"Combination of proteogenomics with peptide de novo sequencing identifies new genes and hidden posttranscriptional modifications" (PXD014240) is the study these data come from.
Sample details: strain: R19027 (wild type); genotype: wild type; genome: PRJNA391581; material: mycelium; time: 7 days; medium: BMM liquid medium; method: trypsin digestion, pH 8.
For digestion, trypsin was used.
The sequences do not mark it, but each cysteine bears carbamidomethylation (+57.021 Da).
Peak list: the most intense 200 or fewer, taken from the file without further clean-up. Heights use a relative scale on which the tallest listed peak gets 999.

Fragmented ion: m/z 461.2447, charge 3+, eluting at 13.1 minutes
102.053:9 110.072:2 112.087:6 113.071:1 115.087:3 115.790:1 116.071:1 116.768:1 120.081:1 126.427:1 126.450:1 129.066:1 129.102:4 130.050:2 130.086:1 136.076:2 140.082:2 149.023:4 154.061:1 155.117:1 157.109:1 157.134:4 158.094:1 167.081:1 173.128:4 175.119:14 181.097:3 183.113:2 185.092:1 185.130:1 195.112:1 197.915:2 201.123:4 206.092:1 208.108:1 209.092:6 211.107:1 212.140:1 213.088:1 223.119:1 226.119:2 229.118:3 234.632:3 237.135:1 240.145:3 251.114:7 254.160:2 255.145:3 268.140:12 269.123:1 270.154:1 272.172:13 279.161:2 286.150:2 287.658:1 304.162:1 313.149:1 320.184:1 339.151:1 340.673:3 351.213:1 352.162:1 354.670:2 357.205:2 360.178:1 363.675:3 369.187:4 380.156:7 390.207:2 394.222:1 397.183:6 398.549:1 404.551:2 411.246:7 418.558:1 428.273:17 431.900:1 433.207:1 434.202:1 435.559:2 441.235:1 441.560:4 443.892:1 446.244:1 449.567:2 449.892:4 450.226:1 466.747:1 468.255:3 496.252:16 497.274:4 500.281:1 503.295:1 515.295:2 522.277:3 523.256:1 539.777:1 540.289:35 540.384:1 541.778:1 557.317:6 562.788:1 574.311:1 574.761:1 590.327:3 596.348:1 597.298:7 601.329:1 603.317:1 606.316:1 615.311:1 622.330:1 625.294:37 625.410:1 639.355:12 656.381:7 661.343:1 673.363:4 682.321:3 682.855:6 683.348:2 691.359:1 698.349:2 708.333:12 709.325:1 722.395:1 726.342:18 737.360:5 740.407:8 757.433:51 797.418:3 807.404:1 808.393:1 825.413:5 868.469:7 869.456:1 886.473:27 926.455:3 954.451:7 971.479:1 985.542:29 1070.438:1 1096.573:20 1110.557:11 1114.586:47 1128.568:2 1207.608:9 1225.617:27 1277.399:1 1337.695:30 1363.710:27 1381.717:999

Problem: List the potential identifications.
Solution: [Gln->pyro-Glu]-QREVETVERPR
Chance of being right: 99%

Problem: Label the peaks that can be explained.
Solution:
112.087  immonium R-NH3
157.109  y1-H2O
158.094  y1-NH3
175.119  y1
240.145  a2
251.114  b2-NH3
254.160  y2-H2O
255.145  y2-NH3
268.140  b2
270.154  y4-H2O^2+
272.172  y2
279.161  y4^2+
313.149  b5^2+
320.184  y5-NH3^2+
354.670  b6-H2O^2+
363.675  b6^2+
369.187  a3
380.156  b3-NH3
397.183  b3
411.246  y3-NH3
428.273  y3
468.255  a4
496.252  b4
540.289  y4-NH3
557.317  y4
597.298  a5
625.294  b5
639.355  y5-NH3
656.381  y5
691.359  p^2+
698.349  a6
708.333  b6-H2O
726.342  b6
740.407  y6-NH3
757.433  y6
797.418  a7
807.404  b7-H2O
825.413  b7
868.469  y7-H2O
869.456  y7-NH3
886.473  y7
926.455  a8
954.451  b8
985.542  y8
1096.573  y9-H2O
1110.557  b9
1114.586  y9
1207.608  b10
1381.717  p